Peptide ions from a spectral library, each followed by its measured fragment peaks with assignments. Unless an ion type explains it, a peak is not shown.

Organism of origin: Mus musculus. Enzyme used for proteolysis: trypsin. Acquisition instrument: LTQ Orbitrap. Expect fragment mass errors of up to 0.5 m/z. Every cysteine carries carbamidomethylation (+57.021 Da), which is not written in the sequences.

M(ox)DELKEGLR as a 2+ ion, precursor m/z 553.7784
175.02 = 14 (y1)
244.97 = 5 (b2-H2O)
263.02 = 43 (b2)
288.20 = 5 (y2)
328.31 = 21 (y3-NH3)
345.22 = 74 (y3)
374.13 = 4 (b3-H2O)
392.11 = 58 (b3)
393.25 = 13 (b3 13C)
413.81 = 26 (y7-H2O++)
474.30 = 100 (y4)
475.42 = 26 (y4 13C)
477.18 = 7 (a4)
487.14 = 5 (b4-H2O)
505.34 = 28 (b4)
506.23 = 7 (b4 13C)
544.77 = 15 (parent-H2O++)
602.42 = 82 (y5)
603.37 = 29 (y5 13C)
698.52 = 15 (y6-NH3)
715.48 = 70 (y6)
716.51 = 30 (y6 13C)
762.44 = 19 (b6)
763.60 = 9 (b6 13C)
844.46 = 23 (y7)
845.51 = 14 (y7 13C)
Estimated confidence: 0.99

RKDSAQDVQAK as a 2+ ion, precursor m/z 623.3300
218.20 = 17 (y2)
329.27 = 9 (y3-NH3)
346.12 = 6 (y3)
400.37 = 41 (b3)
445.14 = 49 (y4)
487.33 = 7 (b4)
670.44 = 5 (y6-H2O)
686.53 = 10 (b6)
801.45 = 100 (b7)
802.56 = 14 (b7 13C)
846.40 = 19 (y8)
900.45 = 15 (b8)
1028.82 = 26 (b9)
1099.69 = 17 (b10)
1100.56 = 15 (b10 13C)
Estimated confidence: 0.99